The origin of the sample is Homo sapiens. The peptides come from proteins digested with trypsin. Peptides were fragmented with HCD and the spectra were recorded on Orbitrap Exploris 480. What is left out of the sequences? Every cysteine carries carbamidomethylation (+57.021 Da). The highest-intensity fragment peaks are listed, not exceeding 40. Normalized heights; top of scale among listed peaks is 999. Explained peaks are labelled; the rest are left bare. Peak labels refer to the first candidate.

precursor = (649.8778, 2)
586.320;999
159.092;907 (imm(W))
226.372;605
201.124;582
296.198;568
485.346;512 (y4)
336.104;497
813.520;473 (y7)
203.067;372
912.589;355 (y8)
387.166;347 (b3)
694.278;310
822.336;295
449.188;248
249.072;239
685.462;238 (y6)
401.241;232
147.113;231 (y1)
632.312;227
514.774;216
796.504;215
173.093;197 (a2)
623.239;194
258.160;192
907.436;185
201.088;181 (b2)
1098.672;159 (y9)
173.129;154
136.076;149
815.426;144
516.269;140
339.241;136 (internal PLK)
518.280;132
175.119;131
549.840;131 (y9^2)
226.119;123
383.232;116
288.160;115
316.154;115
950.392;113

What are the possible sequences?
AEWVQTVPLKK [confident]

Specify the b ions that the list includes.
b2 and b3.

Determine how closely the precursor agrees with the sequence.
Error +1.3 ppm vs. calculated m/z 649.8770.

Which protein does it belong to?
Serine/threonine-protein kinase MRCK gamma (CDC42BPG, Q6DT37), residues 1345 to 1355.